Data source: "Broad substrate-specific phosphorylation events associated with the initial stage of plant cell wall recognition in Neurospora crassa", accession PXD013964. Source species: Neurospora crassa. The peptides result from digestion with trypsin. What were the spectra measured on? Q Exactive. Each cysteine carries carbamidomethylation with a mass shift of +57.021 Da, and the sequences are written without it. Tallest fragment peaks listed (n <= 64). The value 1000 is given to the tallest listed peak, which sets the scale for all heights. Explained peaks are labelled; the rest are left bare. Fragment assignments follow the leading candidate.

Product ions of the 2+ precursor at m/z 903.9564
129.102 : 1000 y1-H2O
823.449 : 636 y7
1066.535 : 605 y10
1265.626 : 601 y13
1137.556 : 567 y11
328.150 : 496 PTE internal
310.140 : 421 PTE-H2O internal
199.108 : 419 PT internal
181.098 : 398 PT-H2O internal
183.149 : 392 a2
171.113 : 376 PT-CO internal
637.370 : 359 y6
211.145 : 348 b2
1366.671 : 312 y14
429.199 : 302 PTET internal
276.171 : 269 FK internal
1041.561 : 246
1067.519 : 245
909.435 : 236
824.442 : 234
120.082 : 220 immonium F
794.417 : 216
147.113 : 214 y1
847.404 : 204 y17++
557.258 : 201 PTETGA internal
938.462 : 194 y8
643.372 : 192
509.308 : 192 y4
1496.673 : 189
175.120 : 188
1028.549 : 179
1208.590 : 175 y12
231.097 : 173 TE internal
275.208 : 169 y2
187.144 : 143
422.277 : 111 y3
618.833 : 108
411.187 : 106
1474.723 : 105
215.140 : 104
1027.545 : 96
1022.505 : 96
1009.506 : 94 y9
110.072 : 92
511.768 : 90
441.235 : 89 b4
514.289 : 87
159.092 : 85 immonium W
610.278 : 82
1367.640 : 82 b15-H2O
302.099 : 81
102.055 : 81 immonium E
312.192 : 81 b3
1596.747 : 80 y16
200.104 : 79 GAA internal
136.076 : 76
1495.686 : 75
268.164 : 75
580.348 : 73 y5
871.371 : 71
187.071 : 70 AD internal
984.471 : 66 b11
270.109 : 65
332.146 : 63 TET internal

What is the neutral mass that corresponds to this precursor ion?
1805.898 Da, obtained as 2 × (m/z − 1.00728).

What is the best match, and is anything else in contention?
IPTETGAAGADWGASFKK
Estimated confidence: near certain
Next best: nothing close